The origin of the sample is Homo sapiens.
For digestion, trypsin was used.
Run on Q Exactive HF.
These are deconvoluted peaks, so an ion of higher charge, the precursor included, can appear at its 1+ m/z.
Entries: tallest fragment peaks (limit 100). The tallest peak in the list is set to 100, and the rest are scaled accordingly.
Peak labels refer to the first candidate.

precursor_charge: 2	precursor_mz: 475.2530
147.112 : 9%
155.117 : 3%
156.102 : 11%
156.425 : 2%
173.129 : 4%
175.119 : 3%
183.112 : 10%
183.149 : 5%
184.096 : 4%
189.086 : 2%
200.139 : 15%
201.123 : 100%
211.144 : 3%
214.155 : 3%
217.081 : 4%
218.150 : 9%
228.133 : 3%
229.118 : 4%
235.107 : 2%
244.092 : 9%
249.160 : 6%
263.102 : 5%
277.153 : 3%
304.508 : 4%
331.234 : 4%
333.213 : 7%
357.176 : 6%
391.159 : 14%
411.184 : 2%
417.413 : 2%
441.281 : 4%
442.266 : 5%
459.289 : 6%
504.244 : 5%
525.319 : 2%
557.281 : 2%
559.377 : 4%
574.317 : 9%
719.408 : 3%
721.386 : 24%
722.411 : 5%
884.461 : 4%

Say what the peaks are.
147.11 [y1 +K]; 218.15 [y2 +A]; 331.23 [y3 +L]; 459.29 [y4 +Q]; 574.32 [y5 +D]; 721.39 [y6 +F]; 229.12 [b2 +DI]; 200.14 [y2-18]; 441.28 [y4-18]; 442.27 [y4-17]; 201.12 [a2]; 235.11 [FD-28 internal]; 244.09 [DQ internal]; 263.10 [FD internal]; 357.18 [DQL internal]; 391.16 [FDQ internal]; 504.24 [IFDQ internal]

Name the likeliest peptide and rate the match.
DIFDQLAK
How sure: high

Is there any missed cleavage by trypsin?
No, none.

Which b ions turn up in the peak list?
b2.

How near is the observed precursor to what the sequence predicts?
The calculated value is m/z 475.2531, and the resulting error is -0.2 ppm.

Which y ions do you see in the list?
y1, y2, y3, y4, y5 and y6.